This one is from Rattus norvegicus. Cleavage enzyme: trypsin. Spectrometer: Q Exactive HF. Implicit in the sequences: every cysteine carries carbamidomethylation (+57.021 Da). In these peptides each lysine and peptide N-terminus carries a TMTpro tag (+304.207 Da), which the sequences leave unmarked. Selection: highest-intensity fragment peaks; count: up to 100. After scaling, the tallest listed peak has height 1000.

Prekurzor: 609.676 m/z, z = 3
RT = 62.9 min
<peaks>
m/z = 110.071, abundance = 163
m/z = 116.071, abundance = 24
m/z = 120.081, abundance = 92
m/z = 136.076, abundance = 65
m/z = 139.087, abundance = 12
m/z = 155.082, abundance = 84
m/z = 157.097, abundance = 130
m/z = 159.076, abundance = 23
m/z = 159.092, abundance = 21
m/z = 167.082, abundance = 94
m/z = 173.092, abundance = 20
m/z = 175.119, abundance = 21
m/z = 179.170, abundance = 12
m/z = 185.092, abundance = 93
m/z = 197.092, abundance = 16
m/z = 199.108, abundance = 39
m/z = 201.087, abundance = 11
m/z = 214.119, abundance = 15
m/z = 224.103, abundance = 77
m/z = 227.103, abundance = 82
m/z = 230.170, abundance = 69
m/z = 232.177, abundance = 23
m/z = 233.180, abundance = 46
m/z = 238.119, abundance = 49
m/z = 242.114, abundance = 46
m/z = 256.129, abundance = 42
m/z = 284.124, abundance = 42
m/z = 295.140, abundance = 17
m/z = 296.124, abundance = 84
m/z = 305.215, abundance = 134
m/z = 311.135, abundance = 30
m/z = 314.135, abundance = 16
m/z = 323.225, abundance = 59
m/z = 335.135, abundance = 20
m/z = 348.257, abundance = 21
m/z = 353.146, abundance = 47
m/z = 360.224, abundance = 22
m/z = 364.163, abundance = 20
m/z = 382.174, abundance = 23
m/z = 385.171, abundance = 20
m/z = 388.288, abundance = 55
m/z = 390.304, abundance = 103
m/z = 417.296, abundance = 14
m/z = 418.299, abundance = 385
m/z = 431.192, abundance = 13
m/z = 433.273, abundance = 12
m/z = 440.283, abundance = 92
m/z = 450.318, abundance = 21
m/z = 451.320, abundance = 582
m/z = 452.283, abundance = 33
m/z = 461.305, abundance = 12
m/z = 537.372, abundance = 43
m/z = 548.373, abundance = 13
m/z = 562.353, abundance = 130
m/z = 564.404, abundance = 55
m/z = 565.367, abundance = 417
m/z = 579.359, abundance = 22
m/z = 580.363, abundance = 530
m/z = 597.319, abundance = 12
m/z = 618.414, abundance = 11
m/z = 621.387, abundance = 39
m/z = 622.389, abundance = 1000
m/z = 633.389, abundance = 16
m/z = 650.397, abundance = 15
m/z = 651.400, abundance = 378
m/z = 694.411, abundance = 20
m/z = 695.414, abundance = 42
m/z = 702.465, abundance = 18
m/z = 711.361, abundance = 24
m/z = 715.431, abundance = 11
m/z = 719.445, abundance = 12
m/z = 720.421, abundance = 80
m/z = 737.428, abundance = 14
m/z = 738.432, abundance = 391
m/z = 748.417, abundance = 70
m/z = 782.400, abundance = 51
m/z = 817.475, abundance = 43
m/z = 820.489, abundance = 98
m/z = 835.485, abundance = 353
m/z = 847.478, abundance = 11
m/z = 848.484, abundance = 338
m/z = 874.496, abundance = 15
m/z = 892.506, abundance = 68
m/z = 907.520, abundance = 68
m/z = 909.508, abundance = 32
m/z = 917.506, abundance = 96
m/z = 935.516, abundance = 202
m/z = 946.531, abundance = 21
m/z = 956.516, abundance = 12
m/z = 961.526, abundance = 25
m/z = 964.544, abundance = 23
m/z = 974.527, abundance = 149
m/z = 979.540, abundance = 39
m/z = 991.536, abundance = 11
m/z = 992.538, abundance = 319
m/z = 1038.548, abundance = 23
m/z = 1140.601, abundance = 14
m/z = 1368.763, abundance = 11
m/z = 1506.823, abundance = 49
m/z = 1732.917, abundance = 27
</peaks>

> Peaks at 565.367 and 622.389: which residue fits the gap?
Gap: 57.022 | Match: glycine (G) | Residue mass: 57.021

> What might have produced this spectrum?
LFGPESGPSAEK
Match confidence: near certain
Runners-up: none

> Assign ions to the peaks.
- 120.081: Imm-F
- 155.082: internal-GP
- 157.097: internal-PS-28
- 159.076: internal-SA
- 167.082: internal-PS-18
- 173.092: internal-AE-28
- 185.092: internal-PS
- 199.108: internal-PE-28
- 201.087: internal-AE
- 224.103: internal-SGP-18
- 227.103: internal-PE
- 238.119: internal-PSA-18
- 242.114: internal-SGP
- 256.129: internal-PSA
- 284.124: internal-GPE
- 296.124: internal-PES-18
- 305.215: intact tag
- 314.135: internal-PES
- 385.171: internal-PSAE
- 390.304: a1
- 418.299: b1
- 431.192: internal-FGPE
- 451.320: y1
- 537.372: a2
- 562.353: y2-18
- 565.367: b2
- 580.363: y2
- 622.389: b3
- 633.389: y3-18
- 651.400: y3
- 719.445: b4
- 720.421: y4-18
- 738.432: y4
- 817.475: y5-18
- 820.489: a5
- 835.485: y5
- 848.484: b5
- 874.496: y6-18
- 892.506: y6
- 907.520: a6
- 917.506: b6-18
- 935.516: b6
- 961.526: y7-18
- 964.544: a7
- 974.527: b7-18
- 979.540: y7
- 992.538: b7

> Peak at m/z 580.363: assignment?
m/z 580.363 is identified as y2, representing the last 2 residues (EK), charge 1+.

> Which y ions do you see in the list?
y1, y2, y3, y4, y5, y6 and y7.

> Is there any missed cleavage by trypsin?
Zero missed sites.

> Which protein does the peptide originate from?
FUN14 domain-containing protein 2 (Fundc2, A0ABK0L7N0), residues 126 to 137 (other genes whose proteins hold it: 1).